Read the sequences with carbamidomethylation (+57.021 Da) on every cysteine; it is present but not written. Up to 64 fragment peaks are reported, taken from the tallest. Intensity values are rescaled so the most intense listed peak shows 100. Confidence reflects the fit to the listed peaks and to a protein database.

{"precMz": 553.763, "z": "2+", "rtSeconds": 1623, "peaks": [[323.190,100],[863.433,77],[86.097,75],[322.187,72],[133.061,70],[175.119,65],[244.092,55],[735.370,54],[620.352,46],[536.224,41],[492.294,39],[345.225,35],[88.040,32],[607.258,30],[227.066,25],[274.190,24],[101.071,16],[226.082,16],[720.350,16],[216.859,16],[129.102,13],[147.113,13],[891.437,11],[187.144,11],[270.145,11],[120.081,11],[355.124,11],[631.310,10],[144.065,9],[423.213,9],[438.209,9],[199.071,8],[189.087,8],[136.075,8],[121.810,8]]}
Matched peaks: {"y1": 175.12, "y2": 274.19, "y3": 345.23, "y4": 492.29, "y5": 620.35, "y6": 735.37, "y7": 863.43, "b2": 244.09, "y7-H2O++": 423.21, "b2-H2O": 226.08, "b2-NH3": 227.07, "b3-NH3": 355.12, "Imm-D": 88.04, "Imm-Q": 101.07, "Imm-F": 120.08}
Peptide call: NEQDQFAVR 0.85 / DQQDQFAVR 0.05
Calculated monoisotopic mass: 1105.5152 Da | Intensity explained: 49% | Precursor neutral mass: 1105.511 Da

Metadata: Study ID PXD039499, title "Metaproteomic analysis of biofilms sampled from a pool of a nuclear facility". Bead-beating extraction, short SDS-PAGE band, reduction and alkylation, trypsin digestion; nanoLC on C18, 60 min gradient, Q Exactive HF data-dependent top20. Sample details: organism: biofilm bacterial community (Sphingomonas, Caulobacter, Acidovorax); material: biofilm scraped from pool wall; setting: storage pool for radioactive materials in a nuclear facility. Digestion of the proteins employed trypsin. Measurements were performed with Q Exactive HF as the instrument.